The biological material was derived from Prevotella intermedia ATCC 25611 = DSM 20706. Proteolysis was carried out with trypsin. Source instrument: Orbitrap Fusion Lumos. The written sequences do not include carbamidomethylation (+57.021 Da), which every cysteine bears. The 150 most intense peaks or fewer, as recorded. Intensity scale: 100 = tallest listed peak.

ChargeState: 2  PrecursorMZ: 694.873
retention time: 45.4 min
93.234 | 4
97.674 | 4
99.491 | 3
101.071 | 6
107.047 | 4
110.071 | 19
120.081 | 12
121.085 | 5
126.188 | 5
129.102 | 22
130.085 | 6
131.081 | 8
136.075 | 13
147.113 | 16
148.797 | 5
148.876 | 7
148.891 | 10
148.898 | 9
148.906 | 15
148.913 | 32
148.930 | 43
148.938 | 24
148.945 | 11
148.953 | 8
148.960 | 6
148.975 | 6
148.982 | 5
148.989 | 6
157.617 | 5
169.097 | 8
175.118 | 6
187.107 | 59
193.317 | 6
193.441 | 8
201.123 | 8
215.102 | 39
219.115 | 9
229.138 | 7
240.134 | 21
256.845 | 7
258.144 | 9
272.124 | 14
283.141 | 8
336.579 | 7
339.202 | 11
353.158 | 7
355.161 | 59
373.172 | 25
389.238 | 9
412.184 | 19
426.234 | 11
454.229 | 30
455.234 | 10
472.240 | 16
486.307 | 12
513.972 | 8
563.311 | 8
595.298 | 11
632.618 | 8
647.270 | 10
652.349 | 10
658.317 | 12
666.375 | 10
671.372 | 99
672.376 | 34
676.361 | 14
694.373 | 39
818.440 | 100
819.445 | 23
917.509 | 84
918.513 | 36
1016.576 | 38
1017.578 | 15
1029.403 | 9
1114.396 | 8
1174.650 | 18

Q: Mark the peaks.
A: 147.113: y1+ +K; 389.238: y3+ +EL; 671.372: y6+ +PNA; 818.440: y7+ +F; 917.509: y8+ +V; 1016.576: y9+ +V; 1174.650: y11+ +GT; 215.102: b2+ +DV; 272.124: b3+ +G; 373.172: b4+ +T; 472.240: b5+ +V; 129.102: y1-H2O+; 130.085: y1-NH3+; 355.161: b4-H2O+; 454.229: b5-H2O+; 187.107: a2+; 201.123: int(TV); 240.134: int(VGT-H2O); 258.144: int(VGT); 283.141: int(PNA); 412.184: int(PNAE); 120.081: Imm-F; 455.234: b5-H2O+ isotope; 672.376: y6+ isotope; 819.445: y7+ isotope; 918.513: y8+ isotope; 1017.578: y9+ isotope

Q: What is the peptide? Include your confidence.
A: DVGTVVFPNAELK
Probability correct: 99%

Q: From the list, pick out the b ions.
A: b2, b3, b4 and b5.

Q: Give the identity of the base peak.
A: That peak, m/z 818.440, is y7+: the last 7 residues (FPNAELK), charge 1+.

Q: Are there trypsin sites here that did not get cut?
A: The peptide contains none.